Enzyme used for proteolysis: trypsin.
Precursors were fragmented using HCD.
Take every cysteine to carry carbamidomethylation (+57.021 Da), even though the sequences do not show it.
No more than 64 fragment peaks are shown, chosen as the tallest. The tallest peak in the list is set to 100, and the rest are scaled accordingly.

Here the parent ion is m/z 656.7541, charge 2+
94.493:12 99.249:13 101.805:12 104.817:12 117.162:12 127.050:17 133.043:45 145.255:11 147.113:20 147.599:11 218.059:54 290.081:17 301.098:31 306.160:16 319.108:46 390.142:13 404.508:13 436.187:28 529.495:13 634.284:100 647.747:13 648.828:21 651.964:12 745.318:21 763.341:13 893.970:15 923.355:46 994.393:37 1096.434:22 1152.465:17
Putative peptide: CGTACEPTCEK
Estimated confidence: confident
Chemical formula: C49H81N15O21S3 | Calculated monoisotopic mass: 1311.4894 Da | Explained intensity: 70% | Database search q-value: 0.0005
Peak assignments:
147.113 → y1 +K
436.187 → y3 +CE
634.284 → y5 +PT
763.341 → y6 +E
923.355 → y7 +C
994.393 → y8 +A
1152.465 → y10 +GT
218.059 → b2 +CG
319.108 → b3 +T
390.142 → b4 +A
745.318 → y6-H2O
301.098 → b3-H2O
133.043 → a1
647.747 → precursor-H2O++
290.081 → internal-CE